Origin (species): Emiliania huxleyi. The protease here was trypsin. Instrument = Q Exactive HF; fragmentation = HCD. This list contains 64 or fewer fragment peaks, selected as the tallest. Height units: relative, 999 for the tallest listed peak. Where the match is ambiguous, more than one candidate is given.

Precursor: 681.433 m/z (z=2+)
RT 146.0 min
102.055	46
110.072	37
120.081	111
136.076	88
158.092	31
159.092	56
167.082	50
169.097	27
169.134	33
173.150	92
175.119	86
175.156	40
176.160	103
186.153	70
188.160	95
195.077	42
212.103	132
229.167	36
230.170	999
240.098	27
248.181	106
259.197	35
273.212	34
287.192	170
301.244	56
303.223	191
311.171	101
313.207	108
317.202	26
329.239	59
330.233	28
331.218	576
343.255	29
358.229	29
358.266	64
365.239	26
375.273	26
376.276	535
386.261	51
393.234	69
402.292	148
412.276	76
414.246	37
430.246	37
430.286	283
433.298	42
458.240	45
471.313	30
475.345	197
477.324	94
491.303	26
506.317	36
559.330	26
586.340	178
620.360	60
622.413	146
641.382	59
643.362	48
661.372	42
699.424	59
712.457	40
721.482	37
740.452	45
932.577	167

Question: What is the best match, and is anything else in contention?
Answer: [TMT6plex]-TVPNVFVK[TMT6plex]
Reliability: secure

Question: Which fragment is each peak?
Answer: 120.081 (immonium F), 230.170 (intact tag), 303.223 (a1+), 311.171 (internal VPN), 331.218 (b1+), 358.266 (y1-H2O+), 376.276 (y1+), 402.292 (a2+), 412.276 (b2-H2O+), 430.286 (b2+), 458.240 (internal PNVF), 475.345 (y2+), 622.413 (y3+), 641.382 (b4+), 712.457 (a5+), 721.482 (y4+), 740.452 (b5+), 932.577 (y6+)
Probably co-isolated: [TMT6plex]-GALDLEQAAEAETTPAAR (3+, m/z 681.69): 175.119 (y1+), 358.229 (b2+), 414.246 (y4+), 471.313 (b3+), 586.340 (b4+), 699.424 (b5+)